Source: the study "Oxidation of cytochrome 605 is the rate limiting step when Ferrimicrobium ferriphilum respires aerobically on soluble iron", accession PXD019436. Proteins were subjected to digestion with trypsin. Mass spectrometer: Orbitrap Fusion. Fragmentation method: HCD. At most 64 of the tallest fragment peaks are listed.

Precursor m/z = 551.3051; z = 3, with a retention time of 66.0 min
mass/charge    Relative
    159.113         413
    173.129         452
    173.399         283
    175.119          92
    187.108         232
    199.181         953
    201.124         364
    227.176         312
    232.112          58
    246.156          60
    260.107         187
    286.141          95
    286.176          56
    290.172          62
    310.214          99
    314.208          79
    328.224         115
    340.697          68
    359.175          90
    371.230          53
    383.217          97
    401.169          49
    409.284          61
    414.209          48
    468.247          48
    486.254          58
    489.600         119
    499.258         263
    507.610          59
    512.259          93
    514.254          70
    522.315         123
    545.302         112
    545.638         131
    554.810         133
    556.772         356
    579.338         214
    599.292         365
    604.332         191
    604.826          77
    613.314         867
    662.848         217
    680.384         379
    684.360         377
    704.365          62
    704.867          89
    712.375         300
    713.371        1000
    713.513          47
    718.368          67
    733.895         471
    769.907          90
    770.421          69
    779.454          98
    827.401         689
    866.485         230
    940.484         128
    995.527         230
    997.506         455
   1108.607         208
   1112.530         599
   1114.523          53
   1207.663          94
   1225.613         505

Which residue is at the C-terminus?
Residue: arginine (R).

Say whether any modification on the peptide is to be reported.
No modifications to list.

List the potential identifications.
LITVLDGLDLSEHAR
Chance of being right: 99%

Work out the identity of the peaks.
- 713.371: y13(2+)
- 199.181: a2
- 613.314: y11(2+)
- 827.401: y7
- 1112.530: y10
- 1225.613: y11
- 997.506: y9
- 173.129: int TV-CO
- 599.292: y5
- 201.124: int TV
- 556.772: y10(2+)
- 227.176: b2
- 712.375: y6
- 499.258: y9(2+)
- 662.848: y12(2+)
- 545.638: precursor-H2O(3+) isotope
- 940.484: y8
- 328.224: b3
- 545.302: precursor-H2O(3+)
- 310.214: b3-H2O
- 383.217: y3
- 286.141: int LDG
- 512.259: y4
- 175.119: y1
- 769.907: y14(2+)
- 704.867: y13-H2O(2+) isotope
- 314.208: int ITV
- 704.365: y13-H2O(2+)
- 409.284: b4-H2O
- 246.156: y2
- 401.169: int DGLD
- 414.209: y7(2+)

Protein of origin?
Long-chain-fatty-acid--CoA ligase (FEAC_00250, A0A0D8FY06), residues 48 to 62.

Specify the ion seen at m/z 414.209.
At m/z 414.209 the ion is y7(2+), which denotes the last 7 residues (DLSEHAR), charge 2+.